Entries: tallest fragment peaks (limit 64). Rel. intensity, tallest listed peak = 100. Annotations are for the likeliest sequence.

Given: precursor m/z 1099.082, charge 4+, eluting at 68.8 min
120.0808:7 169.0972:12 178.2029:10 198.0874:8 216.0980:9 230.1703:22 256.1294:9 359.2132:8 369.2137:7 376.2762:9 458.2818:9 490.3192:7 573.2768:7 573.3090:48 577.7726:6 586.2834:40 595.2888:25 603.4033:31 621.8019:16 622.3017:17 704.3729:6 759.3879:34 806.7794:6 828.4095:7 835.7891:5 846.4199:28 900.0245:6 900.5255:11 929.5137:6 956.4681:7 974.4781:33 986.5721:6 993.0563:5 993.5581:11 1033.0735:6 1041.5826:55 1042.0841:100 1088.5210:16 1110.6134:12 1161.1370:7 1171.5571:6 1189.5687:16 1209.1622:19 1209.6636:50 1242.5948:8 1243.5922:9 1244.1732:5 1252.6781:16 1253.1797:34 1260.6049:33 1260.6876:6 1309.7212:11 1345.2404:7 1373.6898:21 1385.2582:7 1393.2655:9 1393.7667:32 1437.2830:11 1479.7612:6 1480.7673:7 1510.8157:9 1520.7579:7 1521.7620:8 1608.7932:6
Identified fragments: no assignments
Best hit: unassigned
Observed mass: 4392.299 Da

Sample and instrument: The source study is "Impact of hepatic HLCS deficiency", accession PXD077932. Source species: Mus musculus. Sample details: run type: fraction series; material: liver; genotype: Hlcs floxed; time: 24 h fasted; tmt mix: eGFP-injected control and iCre-injected Hlcs liver knockout; fraction: 9. The peptides come from proteins digested with trypsin. Acquired on Orbitrap Fusion Lumos with HCD.